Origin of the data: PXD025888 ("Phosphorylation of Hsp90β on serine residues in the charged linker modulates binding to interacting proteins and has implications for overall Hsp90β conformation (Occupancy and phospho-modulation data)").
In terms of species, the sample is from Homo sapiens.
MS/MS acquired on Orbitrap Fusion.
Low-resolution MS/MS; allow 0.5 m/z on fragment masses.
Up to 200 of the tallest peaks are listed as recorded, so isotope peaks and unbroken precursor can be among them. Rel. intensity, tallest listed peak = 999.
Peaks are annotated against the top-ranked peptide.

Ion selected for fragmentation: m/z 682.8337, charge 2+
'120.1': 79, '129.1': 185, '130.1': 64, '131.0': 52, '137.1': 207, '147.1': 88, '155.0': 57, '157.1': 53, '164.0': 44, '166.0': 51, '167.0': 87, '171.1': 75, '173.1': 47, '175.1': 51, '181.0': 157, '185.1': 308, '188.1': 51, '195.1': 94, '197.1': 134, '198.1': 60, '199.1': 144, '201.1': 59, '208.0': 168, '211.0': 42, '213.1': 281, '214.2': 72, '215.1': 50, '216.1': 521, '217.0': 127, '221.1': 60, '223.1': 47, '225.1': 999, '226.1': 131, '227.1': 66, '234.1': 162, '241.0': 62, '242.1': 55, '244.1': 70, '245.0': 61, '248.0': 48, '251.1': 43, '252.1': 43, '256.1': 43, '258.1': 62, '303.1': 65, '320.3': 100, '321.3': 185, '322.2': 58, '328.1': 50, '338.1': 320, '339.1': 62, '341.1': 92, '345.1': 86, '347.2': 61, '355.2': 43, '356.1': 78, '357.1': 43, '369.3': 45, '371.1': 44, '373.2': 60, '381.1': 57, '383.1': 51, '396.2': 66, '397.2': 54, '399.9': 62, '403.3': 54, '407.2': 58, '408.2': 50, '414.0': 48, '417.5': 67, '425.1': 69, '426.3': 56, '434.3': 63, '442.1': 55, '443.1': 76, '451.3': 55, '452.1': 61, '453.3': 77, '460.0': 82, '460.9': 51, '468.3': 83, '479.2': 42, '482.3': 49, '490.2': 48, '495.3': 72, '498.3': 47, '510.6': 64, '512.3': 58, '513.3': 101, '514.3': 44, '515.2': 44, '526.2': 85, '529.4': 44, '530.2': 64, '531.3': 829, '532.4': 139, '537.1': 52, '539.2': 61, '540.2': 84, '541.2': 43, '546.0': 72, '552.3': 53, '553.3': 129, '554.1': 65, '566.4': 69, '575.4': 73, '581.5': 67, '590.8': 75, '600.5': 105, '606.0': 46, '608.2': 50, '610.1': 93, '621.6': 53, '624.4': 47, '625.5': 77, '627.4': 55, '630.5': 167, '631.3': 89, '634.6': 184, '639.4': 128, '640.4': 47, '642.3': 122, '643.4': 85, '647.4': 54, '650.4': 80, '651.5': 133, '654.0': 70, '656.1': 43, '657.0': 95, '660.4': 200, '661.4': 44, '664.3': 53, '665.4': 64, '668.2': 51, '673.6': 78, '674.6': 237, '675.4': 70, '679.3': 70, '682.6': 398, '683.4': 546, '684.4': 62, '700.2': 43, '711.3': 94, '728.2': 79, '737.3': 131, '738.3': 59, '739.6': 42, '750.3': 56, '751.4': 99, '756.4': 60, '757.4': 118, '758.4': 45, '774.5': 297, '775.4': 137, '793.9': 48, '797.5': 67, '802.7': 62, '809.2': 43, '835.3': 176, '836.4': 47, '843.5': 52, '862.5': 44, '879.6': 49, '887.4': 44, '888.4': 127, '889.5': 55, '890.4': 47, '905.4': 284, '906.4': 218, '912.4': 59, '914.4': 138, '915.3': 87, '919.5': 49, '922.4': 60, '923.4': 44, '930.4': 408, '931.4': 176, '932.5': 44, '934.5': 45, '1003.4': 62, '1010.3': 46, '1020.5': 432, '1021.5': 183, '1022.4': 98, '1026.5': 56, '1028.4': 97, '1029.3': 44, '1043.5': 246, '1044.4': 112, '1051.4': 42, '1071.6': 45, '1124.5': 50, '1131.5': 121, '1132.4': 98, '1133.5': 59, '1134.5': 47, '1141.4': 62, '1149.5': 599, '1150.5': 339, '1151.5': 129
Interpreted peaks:
185.1 → y1
321.3 → y2
434.3 → y3
531.3 → y4
660.4 → y5
774.5 → y6
905.4 → y7
1020.5 → y8
1149.5 → y9
639.4 → y10++
216.1 → b2
345.1 → b3
460.0 → b4
167.0 → y1-H2O
513.3 → y4-H2O
642.3 → y5-H2O
756.4 → y6-H2O
1131.5 → y9-H2O
199.1 → b2-NH3
328.1 → b3-NH3
442.1 → b4-H2O
443.1 → b4-NH3
188.1 → a2
532.4 → y4 13C
661.4 → y5 13C
775.4 → y6 13C
1021.5 → y8 13C
1132.4 → y9-H2O 13C
1150.5 → y9 13C
First choice: SQEDMNEPLK(+8.01)R(+10.01) (0.99)
Modified residues: a heavy SILAC label on K10 and a heavy SILAC label on R11 | Chemical formula: C42[13C]12H91N11[15N]6O21S | Theoretical neutral mass: 1363.6521 Da | Mass error: +0.6 ppm | Explained intensity: 28% | Backbone bonds with an ion: 10 of 10 | Protein: CLIP-associating protein 2 (CLASP2, O75122) | Position in protein: 955-965 | Organism: Homo sapiens | Measured neutral mass: 1363.653 Da